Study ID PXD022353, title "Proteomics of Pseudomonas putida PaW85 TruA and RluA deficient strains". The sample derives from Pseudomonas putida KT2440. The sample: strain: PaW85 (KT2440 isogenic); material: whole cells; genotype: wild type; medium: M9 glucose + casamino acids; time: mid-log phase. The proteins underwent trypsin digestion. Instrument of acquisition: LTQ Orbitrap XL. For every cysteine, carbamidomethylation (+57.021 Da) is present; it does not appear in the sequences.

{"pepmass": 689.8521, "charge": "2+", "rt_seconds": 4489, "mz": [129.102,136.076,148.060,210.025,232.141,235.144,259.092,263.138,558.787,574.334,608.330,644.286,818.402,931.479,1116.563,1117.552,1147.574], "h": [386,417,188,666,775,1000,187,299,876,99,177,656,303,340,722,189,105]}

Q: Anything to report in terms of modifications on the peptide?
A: No, none to report.

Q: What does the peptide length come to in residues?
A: 12 residues.

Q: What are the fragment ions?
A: 232.14 [y2], 574.33 [y5], 818.40 [y7], 931.48 [y8], 1116.56 [y10], 558.79 [y10²⁺], 608.33 [y11²⁺], 263.14 [b2], 1147.57 [b10], 235.14 [a2], 136.08 [Y immonium]

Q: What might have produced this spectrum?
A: YVGQLEDKVDGR (99%)

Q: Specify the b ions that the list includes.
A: b2 and b10.

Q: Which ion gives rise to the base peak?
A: m/z 235.144 is labelled a2, which refers to the first 2 residues (YV), charge 1+, minus CO.

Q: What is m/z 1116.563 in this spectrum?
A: The ion y10 accounts for m/z 1116.563: the last 10 residues (GQLEDKVDGR), charge 1+.

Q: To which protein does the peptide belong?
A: FixH family protein (PP_4260, Q88F39), residues 123 to 134.